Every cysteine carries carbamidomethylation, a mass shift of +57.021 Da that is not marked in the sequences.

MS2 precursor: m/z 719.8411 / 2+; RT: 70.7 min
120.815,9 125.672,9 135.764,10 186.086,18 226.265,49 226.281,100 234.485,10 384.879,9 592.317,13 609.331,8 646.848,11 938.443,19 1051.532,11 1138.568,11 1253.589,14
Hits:
  ANDSIM[+31.9898]LDIETGK - 35%
  something else - 65%
Measured neutral mass: 1437.668 Da
Ion assignments: 938.443 (y(8)+) | 186.086 (b(2)+) | 1253.589 (y(11)+) | 1051.532 (y(9)+) | 1138.568 (y(10)+)

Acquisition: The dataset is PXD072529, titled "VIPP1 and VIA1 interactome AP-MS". Species in the dataset: Synechocystis sp. PCC 6803 and Chlamydomonas reinhardtii. Sample details: extract: co-immunoprecipitation eluate, in-gel trypsin digest. Proteolysis was carried out with trypsin. Spectra were acquired by HCD fragmentation.